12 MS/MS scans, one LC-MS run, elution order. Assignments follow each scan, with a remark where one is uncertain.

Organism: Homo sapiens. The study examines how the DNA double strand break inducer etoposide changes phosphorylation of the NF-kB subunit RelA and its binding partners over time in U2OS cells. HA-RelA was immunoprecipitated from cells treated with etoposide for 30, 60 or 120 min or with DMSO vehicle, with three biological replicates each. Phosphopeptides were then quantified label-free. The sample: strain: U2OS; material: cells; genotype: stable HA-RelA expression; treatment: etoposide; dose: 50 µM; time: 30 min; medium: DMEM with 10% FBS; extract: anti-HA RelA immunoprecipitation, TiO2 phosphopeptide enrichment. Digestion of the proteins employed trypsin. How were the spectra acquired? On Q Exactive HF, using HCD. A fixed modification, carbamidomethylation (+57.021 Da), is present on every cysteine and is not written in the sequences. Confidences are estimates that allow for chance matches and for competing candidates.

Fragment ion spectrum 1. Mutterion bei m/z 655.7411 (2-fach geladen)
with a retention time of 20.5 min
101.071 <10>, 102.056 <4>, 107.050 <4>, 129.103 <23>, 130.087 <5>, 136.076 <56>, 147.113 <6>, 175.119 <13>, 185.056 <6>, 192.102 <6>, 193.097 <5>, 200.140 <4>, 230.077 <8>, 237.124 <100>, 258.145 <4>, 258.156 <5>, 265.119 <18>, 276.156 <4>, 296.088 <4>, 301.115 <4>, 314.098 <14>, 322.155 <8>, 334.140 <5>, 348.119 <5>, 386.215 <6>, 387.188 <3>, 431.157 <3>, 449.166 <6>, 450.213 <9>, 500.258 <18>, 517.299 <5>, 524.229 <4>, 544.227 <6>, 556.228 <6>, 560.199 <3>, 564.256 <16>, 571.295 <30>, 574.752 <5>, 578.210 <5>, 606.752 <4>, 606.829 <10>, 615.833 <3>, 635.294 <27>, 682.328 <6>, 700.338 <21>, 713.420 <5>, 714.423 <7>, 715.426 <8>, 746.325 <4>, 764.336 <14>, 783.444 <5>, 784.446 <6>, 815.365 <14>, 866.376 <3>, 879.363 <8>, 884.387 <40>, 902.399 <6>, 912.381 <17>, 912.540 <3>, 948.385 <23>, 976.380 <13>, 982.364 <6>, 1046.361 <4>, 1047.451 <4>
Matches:
  TYS[Phospho]DEANQM[Oxidation]R - 0.99
Mods: phosphorylation on S3 and oxidation on M9 | Formula: C48H76N15O24PS | Calculated monoisotopic mass: 1309.4646 Da | Mass error: +2.3 ppm | Intensity explained: 62% | Bond coverage: 8 of 9 | Protein's organism: Homo sapiens
Labelled peaks: 101.071: immonium Q | 102.056: immonium E | 136.076: immonium Y | 175.119: y1 | 237.124: a2 | 258.156: y2-CH4SO | 265.119: b2 | 322.155: y2 | 334.140: b3-H3PO4 | 386.215: y3-CH4SO | 449.166: b4-H3PO4 | 450.213: y3 | 500.258: y4-CH4SO | 556.228: y9-H3PO4++ | 564.256: y4 | 571.295: y5-CH4SO | 578.210: b5-H3PO4 | 606.752: prec-H3PO4++ | 635.294: y5 | 700.338: y6-CH4SO | 746.325: y6-H2O | 764.336: y6 | 815.365: y7-CH4SO | 879.363: y7 | 948.385: y8-H3PO4 | 982.364: y8-CH4SO | 1046.361: y8

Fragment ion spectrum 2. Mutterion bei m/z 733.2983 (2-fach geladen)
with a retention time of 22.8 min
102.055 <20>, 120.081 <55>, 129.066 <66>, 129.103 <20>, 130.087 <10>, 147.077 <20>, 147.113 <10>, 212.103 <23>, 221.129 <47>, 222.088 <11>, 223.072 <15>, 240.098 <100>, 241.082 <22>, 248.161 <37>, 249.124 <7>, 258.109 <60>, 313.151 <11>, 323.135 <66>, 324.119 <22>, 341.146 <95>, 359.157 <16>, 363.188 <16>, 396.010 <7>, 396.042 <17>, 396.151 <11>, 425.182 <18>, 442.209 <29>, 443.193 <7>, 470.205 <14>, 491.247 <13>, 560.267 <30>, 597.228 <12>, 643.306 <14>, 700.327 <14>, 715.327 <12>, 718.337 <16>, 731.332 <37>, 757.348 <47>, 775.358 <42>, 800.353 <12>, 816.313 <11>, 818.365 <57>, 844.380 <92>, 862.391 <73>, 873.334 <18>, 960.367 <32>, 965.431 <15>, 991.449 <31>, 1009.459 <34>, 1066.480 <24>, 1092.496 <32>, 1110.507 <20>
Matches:
  EQTFSGGTS[Phospho]QDTK - 0.95
Mods: phosphorylation on S9 | Formula: C56H89N16O28P | Calculated monoisotopic mass: 1464.5770 Da | Mass error: +3.5 ppm | Intensity explained: 52% | Bond coverage: 9 of 12 | Protein's organism: Homo sapiens
Labelled peaks: 102.055: a1 | 120.081: immonium F | 129.103: y1-H2O | 130.087: y1-NH3 | 147.113: y1 | 221.129: internal TF-CO | 240.098: b2-H2O | 241.082: b2-NH3 | 248.161: y2 | 249.124: internal TF | 258.109: b2 | 341.146: b3-H2O | 359.157: b3 | 363.188: y3 | 491.247: y4 | 560.267: y5-H3PO4 | 718.337: y7-H3PO4 | 775.358: y8-H3PO4 | 816.313: y7 | 862.391: y9-H3PO4 | 873.334: y8 | 960.367: y9 | 1009.459: y10-H3PO4 | 1110.507: y11-H3PO4

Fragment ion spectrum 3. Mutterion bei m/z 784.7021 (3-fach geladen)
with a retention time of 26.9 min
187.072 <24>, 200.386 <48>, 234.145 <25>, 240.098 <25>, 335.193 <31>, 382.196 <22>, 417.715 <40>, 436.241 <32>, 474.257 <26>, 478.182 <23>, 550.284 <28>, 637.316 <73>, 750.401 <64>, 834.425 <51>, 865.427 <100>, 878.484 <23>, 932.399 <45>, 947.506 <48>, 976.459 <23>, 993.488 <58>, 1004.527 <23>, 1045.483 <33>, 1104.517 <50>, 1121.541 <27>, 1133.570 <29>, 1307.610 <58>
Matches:
  S[Phospho]PGRPTQGALGEQQDLSNTTSK - 0.85
  SPGRPT[Phospho]QGALGEQQDLSNTTSK - 0.10
Positional isomers that this scan does not fully resolve.
Mods: phosphorylation on S1 | Formula: C92H155N30O40P | Calculated monoisotopic mass: 2351.0754 Da | Mass error: +3.8 ppm | Intensity explained: 91% | Bond coverage: 12 of 21 | Protein's organism: Homo sapiens
Labelled peaks (top candidate): 187.072: internal GE | 234.145: y2 | 335.193: y3 | 382.196: b8-H3PO4++ | 417.715: b9-H3PO4++ | 436.241: y4 | 474.257: b10-H3PO4++ | 478.182: b4 | 550.284: y5 | 637.316: y6 | 750.401: y7 | 834.425: b9-H3PO4 | 865.427: y8 | 932.399: b9 | 947.506: b10-H3PO4 | 976.459: y9-NH3 | 993.488: y9 | 1004.527: b11-H3PO4 | 1045.483: b10 | 1104.517: y10-NH3 | 1121.541: y10 | 1133.570: b12-H3PO4 | 1307.610: y12

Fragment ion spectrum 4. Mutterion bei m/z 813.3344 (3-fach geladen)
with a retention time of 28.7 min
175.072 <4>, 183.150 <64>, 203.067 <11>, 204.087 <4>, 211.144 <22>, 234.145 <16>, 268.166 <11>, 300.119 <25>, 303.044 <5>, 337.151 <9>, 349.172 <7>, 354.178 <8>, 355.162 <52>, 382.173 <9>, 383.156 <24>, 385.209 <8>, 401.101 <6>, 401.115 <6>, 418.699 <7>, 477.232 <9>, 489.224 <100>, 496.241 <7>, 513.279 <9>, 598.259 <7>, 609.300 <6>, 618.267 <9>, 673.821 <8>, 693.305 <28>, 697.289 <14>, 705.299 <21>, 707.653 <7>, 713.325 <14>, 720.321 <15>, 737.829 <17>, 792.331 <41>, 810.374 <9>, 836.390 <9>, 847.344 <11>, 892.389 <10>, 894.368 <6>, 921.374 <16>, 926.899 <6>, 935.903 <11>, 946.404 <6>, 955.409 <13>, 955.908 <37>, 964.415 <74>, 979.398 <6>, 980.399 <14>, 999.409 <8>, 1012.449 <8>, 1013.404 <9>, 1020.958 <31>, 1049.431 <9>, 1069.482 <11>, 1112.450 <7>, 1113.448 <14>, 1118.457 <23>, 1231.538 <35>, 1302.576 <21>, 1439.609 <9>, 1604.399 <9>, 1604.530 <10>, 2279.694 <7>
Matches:
  SDPLGSTQDHALS[Phospho]QESSEPGCR - 0.99
Mods: phosphorylation on S13 | Formula: C93H149N30O43PS | Calculated monoisotopic mass: 2436.9853 Da | Mass error: -1.6 ppm | Intensity explained: 52% | Bond coverage: 9 of 21 | Protein's organism: Homo sapiens
Labelled peaks: 175.072: a2 | 183.150: internal PL-CO | 203.067: b2 | 211.144: internal PL | 268.166: internal PLG | 300.119: b3 | 489.224: y4 | 618.267: y5 | 705.299: y6 | 720.321: y13-H3PO4++ | 792.331: y7 | 892.389: y16-H3PO4++ | 921.374: y8 | 935.903: y17-H3PO4++ | 964.415: y18-H3PO4++ | 1013.404: y18++ | 1020.958: y19-H3PO4++ | 1049.431: y9 | 1069.482: y20-H3PO4++ | 1231.538: y11-H3PO4 | 1302.576: y12-H3PO4

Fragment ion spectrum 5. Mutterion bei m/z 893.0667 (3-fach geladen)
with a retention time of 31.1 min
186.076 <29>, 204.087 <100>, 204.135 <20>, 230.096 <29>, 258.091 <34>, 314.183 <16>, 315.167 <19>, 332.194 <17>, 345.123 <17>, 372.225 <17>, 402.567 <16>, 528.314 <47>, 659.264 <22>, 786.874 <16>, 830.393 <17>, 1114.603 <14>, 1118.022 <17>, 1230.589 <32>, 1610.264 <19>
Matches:
  DAPCSASSELSGPSTPLHTSS[Phospho]PVQGK - 0.30
  DAPCSASSELSGPSTPLHTS[Phospho]SPVQGK - 0.15
  DAPCSASSELSGPSTPLHT[Phospho]SSPVQGK - 0.10
  another sequence or form - 0.45
Positional isomers that this scan does not fully resolve.
Labelled peaks (top candidate): 204.135: y2 | 314.183: y3-H2O | 315.167: y3-NH3 | 332.194: y3 | 345.123: internal PCS | 528.314: y5 | 786.874: y15++ | 830.393: y16++ | 1230.589: y11

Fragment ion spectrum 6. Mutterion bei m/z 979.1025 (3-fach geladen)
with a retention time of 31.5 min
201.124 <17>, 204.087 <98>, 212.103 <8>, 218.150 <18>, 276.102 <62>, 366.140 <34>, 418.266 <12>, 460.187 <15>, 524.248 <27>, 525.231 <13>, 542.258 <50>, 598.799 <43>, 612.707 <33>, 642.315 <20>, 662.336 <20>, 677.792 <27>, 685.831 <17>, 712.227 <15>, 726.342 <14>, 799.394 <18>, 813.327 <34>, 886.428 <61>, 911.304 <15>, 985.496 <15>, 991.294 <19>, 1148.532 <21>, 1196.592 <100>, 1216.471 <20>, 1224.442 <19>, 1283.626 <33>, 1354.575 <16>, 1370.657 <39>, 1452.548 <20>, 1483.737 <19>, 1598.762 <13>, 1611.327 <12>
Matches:
  TPTGNAPSS[Phospho]ESDIDISSPNVSHDESIAK - 0.40
  TPTGNAPSSES[Phospho]DIDISSPNVSHDESIAK - 0.35
  TPTGNAPS[Phospho]SESDIDISSPNVSHDESIAK - 0.20
Positional isomers that this scan does not fully resolve.
Protein's organism: Homo sapiens
Labelled peaks (top candidate): 201.124: y2-NH3 | 212.103: internal PN | 218.150: y2 | 418.266: y4 | 524.248: b6-H2O | 525.231: b6-NH3 | 542.258: b6 | 598.799: y11++ | 642.315: y12++ | 662.336: y6 | 685.831: y13++ | 726.342: b8 | 799.394: y7 | 886.428: y8 | 985.496: y9 | 1148.532: y22-H3PO4++ | 1196.592: y11 | 1224.442: b12 | 1283.626: y12 | 1354.575: b14-H3PO4 | 1370.657: y13 | 1452.548: b14 | 1483.737: y14 | 1598.762: y15

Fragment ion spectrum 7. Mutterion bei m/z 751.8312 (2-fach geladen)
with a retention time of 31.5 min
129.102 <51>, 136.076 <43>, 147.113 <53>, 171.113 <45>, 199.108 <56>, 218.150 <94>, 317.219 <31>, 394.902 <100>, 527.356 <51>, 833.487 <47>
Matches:
  TPTSS[Phospho]PASS[Phospho]PLVAK - 0.20
  TPTS[Phospho]S[Phospho]PASSPLVAK - 0.20
  TPTS[Phospho]SPASS[Phospho]PLVAK - 0.10
  TPTSS[Phospho]PAS[Phospho]SPLVAK - 0.05
  another sequence or form - 0.45
Positional isomers that this scan does not fully resolve.
Labelled peaks (top candidate): 129.102: y1-H2O | 147.113: y1 | 171.113: a2 | 199.108: b2 | 218.150: y2 | 317.219: y3 | 527.356: y5

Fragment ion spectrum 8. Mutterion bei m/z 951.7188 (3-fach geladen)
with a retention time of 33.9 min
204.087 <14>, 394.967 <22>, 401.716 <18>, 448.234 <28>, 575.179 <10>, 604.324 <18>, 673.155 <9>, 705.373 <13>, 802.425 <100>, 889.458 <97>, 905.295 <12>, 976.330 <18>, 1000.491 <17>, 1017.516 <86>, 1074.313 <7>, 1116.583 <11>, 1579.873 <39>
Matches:
  M[Oxidation]GS[Phospho]DGESDQASGTSSDEVQSPTGVCLR - 0.80
  M[Oxidation]GSDGES[Phospho]DQASGTSSDEVQSPTGVCLR - 0.05
Positional isomers that this scan does not fully resolve.
Protein's organism: Homo sapiens
Labelled peaks (top candidate): 401.716: y7++ | 448.234: y3 | 575.179: b6-H3PO4 | 604.324: y5 | 673.155: b6 | 705.373: y6 | 802.425: y7 | 889.458: y8 | 905.295: b9-H3PO4 | 976.330: b10-H3PO4 | 1000.491: y9-NH3 | 1017.516: y9 | 1074.313: b10 | 1116.583: y10

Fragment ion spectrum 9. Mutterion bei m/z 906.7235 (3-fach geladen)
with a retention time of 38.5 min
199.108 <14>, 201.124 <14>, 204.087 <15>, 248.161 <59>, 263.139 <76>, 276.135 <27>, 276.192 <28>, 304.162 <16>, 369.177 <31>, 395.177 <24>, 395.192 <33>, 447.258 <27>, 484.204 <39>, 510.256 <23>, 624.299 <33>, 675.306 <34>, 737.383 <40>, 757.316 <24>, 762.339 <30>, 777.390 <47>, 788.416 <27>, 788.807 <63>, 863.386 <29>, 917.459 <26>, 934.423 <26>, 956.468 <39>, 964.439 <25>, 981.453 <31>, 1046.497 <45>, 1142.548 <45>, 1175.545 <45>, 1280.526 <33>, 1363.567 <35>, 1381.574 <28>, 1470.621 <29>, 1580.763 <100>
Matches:
  LSGKPGVDDSWPTS[Phospho]DDEDLNFDTK - 0.80
  LSGKPGVDDSWPT[Phospho]SDDEDLNFDTK - 0.10
Positional isomers that this scan does not fully resolve.
Protein's organism: Homo sapiens
Labelled peaks (top candidate): 201.124: b2 | 248.161: y2 | 369.177: internal PGVD | 484.204: internal PGVDD | 510.256: y4 | 624.299: y5 | 737.383: y6 | 788.807: y13++ | 956.468: b10 | 981.453: y8 | 1142.548: b11 | 1280.526: y11-H3PO4 | 1381.574: y12-H3PO4

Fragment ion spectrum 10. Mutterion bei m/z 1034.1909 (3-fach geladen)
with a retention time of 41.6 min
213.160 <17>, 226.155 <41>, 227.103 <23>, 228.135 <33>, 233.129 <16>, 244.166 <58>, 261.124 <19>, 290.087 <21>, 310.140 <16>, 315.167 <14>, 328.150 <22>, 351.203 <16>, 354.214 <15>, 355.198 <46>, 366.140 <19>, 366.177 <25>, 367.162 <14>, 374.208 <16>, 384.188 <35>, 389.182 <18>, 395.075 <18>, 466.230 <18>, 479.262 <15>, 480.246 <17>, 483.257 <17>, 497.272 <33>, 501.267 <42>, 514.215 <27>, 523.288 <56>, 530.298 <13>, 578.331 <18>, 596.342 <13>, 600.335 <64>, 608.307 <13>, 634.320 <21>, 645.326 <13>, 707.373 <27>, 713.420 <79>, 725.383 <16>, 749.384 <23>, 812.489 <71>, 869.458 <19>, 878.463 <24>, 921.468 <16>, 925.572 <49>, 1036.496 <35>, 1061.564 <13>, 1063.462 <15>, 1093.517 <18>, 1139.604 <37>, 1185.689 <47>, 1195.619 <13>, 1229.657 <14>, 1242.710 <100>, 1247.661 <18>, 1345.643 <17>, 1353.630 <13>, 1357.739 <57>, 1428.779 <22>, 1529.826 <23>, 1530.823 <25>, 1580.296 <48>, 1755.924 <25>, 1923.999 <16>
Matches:
  LNSS[Phospho]IVEPKEPAPETADGPYLVIVEQPK - 0.90
  LNS[Phospho]SIVEPKEPAPETADGPYLVIVEQPK - 0.05
Positional isomers that this scan does not fully resolve.
Mods: phosphorylation on S4 | Formula: C136H219N32O48P | Calculated monoisotopic mass: 3099.5417 Da | Mass error: +3.0 ppm | Intensity explained: 73% | Bond coverage: 16 of 27 | Protein's organism: Homo sapiens
Labelled peaks (top candidate): 213.160: internal IV | 226.155: y2-H2O | 227.103: internal EP | 228.135: b2 | 233.129: internal PY-CO | 244.166: y2 | 261.124: internal PY | 310.140: internal PET-H2O | 315.167: b3 | 328.150: internal PET | 354.214: y3-H2O | 355.198: y3-NH3 | 374.208: internal PYL | 384.188: b4-H3PO4 | 483.257: y4-H2O | 497.272: b5-H3PO4 | 501.267: y4 | 514.215: internal PETAD | 523.288: internal PKEPA | 596.342: b6-H3PO4 | 600.335: y5 | 713.420: y6 | 725.383: b7-H3PO4 | 812.489: y7 | 869.458: y16-H2O++ | 878.463: y16++ | 925.572: y8 | 1139.604: y21++ | 1185.689: y10 | 1195.619: y22-NH3++ | 1242.710: y11 | 1247.661: b12-H3PO4 | 1345.643: b12 | 1357.739: y12 | 1428.779: y13 | 1529.826: y14 | 1530.823: y14 M+1 | 1755.924: y16 | 1923.999: y18

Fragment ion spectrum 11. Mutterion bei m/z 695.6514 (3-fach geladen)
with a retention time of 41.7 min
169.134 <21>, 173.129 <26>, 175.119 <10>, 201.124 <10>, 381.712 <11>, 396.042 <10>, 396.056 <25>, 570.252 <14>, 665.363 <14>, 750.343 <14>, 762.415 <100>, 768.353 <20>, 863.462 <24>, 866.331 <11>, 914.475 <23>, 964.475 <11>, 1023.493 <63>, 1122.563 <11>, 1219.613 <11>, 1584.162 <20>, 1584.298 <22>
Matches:
  TVDS[Phospho]QGPTPVCTPTFLER - 0.90
  TVDSQGPT[Phospho]PVCTPTFLER - 0.05
Positional isomers that this scan does not fully resolve.
Mods: phosphorylation on S4 | Formula: C86H138N23O33PS | Calculated monoisotopic mass: 2083.9286 Da | Mass error: +1.8 ppm | Intensity explained: 72% | Bond coverage: 8 of 17 | Protein's organism: Homo sapiens
Labelled peaks (top candidate): 173.129: a2 | 175.119: y1 | 201.124: b2 | 381.712: y6++ | 570.252: b6-H3PO4 | 665.363: y5 | 762.415: y6 | 768.353: b8-H3PO4 | 863.462: y7 | 866.331: b8 | 964.475: b10-H3PO4 | 1023.493: y8 | 1122.563: y9 | 1219.613: y10

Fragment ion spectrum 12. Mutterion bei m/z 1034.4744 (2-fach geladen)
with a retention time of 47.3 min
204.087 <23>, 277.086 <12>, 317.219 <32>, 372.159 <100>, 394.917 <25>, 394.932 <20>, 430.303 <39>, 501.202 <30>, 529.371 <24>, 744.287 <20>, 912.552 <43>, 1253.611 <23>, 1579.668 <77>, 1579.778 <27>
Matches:
  [Gln->pyro-Glu]-QLM[Oxidation]EQDASSS[Phospho]PSAQVIGLK - 0.60
  [Gln->pyro-Glu]-QLM[Oxidation]EQDAS[Phospho]SSPSAQVIGLK - 0.15
  [Gln->pyro-Glu]-QLM[Oxidation]EQDASS[Phospho]SPSAQVIGLK - 0.15
Positional isomers that this scan does not fully resolve.
Protein's organism: Homo sapiens
Labelled peaks (top candidate): 277.086: internal M[Oxidation]E | 317.219: y3 | 372.159: b3 | 430.303: y4 | 501.202: b4 | 529.371: y5 | 744.287: b6 | 912.552: y9 | 1253.611: y12